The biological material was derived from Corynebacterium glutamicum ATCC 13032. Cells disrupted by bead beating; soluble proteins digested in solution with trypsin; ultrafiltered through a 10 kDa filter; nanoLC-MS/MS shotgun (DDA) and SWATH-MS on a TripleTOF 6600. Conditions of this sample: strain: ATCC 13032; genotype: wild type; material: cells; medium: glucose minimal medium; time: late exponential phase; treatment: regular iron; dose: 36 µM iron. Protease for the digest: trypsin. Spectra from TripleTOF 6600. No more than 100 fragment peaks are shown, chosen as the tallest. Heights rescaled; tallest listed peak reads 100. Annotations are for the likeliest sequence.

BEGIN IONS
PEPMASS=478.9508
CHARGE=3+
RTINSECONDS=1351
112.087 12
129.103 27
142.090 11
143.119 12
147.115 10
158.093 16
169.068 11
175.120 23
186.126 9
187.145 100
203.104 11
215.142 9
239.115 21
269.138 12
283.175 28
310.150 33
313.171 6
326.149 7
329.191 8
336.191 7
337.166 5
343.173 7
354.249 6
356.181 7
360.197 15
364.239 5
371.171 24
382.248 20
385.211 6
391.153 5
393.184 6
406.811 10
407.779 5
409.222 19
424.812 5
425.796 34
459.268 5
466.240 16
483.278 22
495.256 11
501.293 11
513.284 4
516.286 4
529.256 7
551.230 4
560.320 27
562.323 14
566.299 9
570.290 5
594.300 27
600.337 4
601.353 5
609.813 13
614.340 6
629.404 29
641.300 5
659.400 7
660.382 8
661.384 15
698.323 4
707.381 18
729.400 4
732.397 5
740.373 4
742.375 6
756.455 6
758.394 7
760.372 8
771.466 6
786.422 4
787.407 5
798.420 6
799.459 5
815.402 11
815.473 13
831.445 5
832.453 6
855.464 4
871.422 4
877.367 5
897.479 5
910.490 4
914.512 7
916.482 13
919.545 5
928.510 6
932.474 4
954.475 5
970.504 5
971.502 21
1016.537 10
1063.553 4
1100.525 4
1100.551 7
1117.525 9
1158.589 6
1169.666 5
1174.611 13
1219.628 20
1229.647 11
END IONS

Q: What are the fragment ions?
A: 147.115 is y1 +K, 629.404 is y6, 239.115 is b2 +TH, 310.150 is b3 +A, 409.222 is b4 +V, 466.240 is b5 +G, 594.300 is b6 +Q, 707.381 is b7 +I, 129.103 is y1-H2O, 1169.666 is b12-H2O

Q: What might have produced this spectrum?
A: THAVGQIVPGKVTK, secure

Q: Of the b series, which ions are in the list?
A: b2, b3, b4, b5, b6 and b7.